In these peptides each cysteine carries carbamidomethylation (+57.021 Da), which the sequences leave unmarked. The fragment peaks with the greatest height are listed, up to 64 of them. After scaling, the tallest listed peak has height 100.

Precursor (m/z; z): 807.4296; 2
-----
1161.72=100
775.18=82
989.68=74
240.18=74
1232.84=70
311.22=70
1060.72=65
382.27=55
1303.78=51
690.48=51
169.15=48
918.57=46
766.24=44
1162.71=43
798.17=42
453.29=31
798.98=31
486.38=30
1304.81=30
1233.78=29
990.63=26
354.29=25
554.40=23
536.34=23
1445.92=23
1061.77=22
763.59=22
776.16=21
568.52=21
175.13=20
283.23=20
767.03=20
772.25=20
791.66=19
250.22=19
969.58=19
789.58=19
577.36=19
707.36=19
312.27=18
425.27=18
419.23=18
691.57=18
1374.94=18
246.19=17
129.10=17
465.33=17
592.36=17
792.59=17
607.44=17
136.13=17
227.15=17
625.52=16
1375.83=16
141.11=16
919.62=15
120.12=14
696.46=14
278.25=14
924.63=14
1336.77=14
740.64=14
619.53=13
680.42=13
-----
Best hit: APAAAATAALDLTTEAR [very high]
PTMs: none; Mass error: +1.6 ppm; Share of listed intensity explained: 69%; Protein match: Transmembrane protein (TGME49_262560, S8F7W6); Protein positions: 138-154; Taxon: Toxoplasma gondii; Observed mass: 1612.845 Da
Ions assigned: 141.11 (a2); 169.15 (b2); 175.13 (y1); 240.18 (b3); 246.19 (y2); 283.23 (a4); 311.22 (b4); 354.29 (a5); 382.27 (b5); 425.27 (a6); 453.29 (b6); 536.34 (b7-H2O); 554.40 (b7); 577.36 (y5); 607.44 (b8-H2O); 625.52 (b8); 690.48 (y6); 691.57 (y6 13C); 696.46 (b9); 772.25 (y16^2); 798.17 (p-H2O^2); 918.57 (y8); 919.62 (y8 13C); 924.63 (b11); 989.68 (y9); 990.63 (y9 13C); 1060.72 (y10); 1061.77 (y10 13C); 1161.72 (y11); 1162.71 (y11 13C); 1232.84 (y12); 1233.78 (y12 13C); 1303.78 (y13); 1304.81 (y13 13C); 1374.94 (y14); 1375.83 (y14 13C); 1445.92 (y15)

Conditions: Taxonomy: Toxoplasma gondii. Protease used: trypsin. Source instrument: Orbitrap Eclipse. Fragment m/z values are accurate only to about 0.5.